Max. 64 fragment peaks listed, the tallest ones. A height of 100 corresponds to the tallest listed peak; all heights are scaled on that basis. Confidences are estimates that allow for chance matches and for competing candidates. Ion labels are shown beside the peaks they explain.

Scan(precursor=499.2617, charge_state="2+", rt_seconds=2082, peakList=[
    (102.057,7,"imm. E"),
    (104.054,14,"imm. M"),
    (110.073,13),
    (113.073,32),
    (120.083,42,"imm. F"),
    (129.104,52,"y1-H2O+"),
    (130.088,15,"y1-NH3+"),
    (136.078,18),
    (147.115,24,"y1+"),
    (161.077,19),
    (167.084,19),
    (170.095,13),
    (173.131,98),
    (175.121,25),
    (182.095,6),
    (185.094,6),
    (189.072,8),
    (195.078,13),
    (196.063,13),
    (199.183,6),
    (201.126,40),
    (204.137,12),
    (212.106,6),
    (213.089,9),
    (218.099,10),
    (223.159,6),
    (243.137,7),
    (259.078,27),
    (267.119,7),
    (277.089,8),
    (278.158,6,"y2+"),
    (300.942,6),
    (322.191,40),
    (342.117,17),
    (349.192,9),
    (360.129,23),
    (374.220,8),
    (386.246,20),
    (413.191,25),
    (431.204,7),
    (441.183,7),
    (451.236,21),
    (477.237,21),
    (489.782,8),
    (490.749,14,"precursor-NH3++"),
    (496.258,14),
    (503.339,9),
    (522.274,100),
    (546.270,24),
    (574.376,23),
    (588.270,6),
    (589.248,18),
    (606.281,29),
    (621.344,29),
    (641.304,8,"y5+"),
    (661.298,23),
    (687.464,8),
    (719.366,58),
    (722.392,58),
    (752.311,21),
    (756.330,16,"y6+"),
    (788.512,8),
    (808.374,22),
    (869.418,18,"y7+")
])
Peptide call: KLDSEFMK
Match probability: 0.90
Alternative assignments: none close
Chemical formula: C44H72N10O14S; Theoretical neutral mass: 996.4950 Da; Matched intensity: 17%; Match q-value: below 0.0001; Protein match: CCA-adding enzyme (cca, A0A7Z8G4R5); Residues the ladder does not order: S4-F6
Likely co-fragmented peptide: EM[+15.9949]TVAEFR (2+, m/z 499.74): y1+ at 175.12; b2+ at 277.09; y2+ at 322.19; y3+ at 451.24; y4+ at 522.27; y5+ at 621.34; y6+ at 722.39

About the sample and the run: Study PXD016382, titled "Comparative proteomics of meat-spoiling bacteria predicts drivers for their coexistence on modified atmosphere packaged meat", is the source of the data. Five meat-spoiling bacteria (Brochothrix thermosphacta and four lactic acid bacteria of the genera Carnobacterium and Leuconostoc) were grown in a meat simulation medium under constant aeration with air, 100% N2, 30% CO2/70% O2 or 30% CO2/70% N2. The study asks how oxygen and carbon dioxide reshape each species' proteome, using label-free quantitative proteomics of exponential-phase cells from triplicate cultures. Conditions of this sample: material: bacterial cells; medium: meat simulation medium; time: exponential growth phase. Digestion of the proteins employed trypsin. Note that the data were acquired on Q Exactive HF-X with HCD fragmentation.